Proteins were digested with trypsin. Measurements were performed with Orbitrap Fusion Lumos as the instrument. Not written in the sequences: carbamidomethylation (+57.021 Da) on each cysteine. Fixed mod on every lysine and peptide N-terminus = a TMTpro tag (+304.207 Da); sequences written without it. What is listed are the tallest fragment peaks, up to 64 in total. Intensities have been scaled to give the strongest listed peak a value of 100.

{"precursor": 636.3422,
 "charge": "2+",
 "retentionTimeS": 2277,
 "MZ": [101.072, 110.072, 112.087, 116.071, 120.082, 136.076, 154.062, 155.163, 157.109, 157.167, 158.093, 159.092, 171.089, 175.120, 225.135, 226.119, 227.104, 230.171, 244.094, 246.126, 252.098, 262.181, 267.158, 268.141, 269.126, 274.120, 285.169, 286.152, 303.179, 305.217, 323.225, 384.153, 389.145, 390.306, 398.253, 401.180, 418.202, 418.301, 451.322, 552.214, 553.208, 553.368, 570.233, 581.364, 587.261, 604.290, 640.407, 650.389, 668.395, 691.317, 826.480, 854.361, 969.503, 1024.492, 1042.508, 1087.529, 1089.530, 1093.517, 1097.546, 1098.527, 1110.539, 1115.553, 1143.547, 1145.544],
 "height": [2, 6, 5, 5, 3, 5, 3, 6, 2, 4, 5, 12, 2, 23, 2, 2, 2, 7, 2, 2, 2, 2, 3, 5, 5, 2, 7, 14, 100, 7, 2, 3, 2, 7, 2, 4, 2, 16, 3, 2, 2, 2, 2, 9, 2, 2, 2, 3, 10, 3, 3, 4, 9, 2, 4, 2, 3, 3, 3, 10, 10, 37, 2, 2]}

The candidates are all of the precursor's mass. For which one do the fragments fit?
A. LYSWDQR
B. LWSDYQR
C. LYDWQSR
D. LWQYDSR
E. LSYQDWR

Selected: A, LYSWDQR. Compare the matched b and y ions: 9 for A, 5 for B, 5 for C, 3 for D and 5 for E.

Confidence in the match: high
Fragment matches: {"175.120": "y1", "303.179": "y2", "418.202": "y3", "604.290": "y4", "691.317": "y5", "418.301": "b1", "581.364": "b2", "668.395": "b3", "969.503": "b5", "157.109": "y1-H2O", "158.093": "y1-NH3", "285.169": "y2-H2O", "286.152": "y2-NH3", "401.180": "y3-NH3", "587.261": "y4-NH3", "650.389": "b3-H2O", "390.306": "a1", "553.368": "a2", "640.407": "a3", "244.094": "int DQ", "246.126": "int SW-CO", "274.120": "int SW", "389.145": "int SWD", "552.214": "int YSWD", "101.072": "Q immonium", "112.087": "R-NH3 immonium", "136.076": "Y immonium", "159.092": "W immonium", "305.217": "cleaved tag"}